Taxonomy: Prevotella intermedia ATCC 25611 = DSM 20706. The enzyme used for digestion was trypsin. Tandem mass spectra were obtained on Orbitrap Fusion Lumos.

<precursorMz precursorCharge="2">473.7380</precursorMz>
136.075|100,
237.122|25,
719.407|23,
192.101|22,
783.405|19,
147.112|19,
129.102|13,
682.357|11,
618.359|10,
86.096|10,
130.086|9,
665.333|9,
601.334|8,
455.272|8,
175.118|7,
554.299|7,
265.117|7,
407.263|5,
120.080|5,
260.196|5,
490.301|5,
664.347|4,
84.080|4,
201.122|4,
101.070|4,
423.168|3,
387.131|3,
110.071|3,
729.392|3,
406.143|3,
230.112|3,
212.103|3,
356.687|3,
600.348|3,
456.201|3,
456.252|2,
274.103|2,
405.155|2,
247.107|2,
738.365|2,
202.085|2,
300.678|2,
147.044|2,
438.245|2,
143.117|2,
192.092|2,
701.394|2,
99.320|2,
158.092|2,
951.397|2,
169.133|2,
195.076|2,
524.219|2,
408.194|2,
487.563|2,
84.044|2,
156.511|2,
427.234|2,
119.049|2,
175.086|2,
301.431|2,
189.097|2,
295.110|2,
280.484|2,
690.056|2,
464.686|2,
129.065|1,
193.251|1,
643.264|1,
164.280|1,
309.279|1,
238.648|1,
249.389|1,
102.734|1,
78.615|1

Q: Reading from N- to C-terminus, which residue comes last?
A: K, lysine.

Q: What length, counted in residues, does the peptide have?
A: 7 residues.

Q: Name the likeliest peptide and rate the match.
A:
1. YTQM(ox)FIK (0.99)

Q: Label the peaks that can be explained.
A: y1 at 147.112, y2 at 260.196, y3 at 407.263, y4 at 554.299, y5 at 682.357, y6 at 783.405, b2 at 265.117, y1-H2O at 129.102, y1-NH3 at 130.086, y4-CH4SO at 490.301, y5-CH4SO at 618.359, y5-NH3 at 665.333, y6-CH4SO at 719.407, b2-H2O at 247.107, a2 at 237.122, int(TQ-H2O) at 212.103, int(TQ) at 230.112, int(M(ox)F) at 295.110, int(M(ox)FI) at 408.194, int(QM(ox)F) at 423.168, int(TQM(ox)F) at 524.219, Q-NH3 immonium at 84.044, K-NH3 immonium at 84.080, L/I immonium at 86.096, Q immonium at 101.070, F immonium at 120.080, Y immonium at 136.075

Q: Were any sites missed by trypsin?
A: No site was missed.

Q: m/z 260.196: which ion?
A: That peak, m/z 260.196, is y2: the last 2 residues (IK), charge 1+.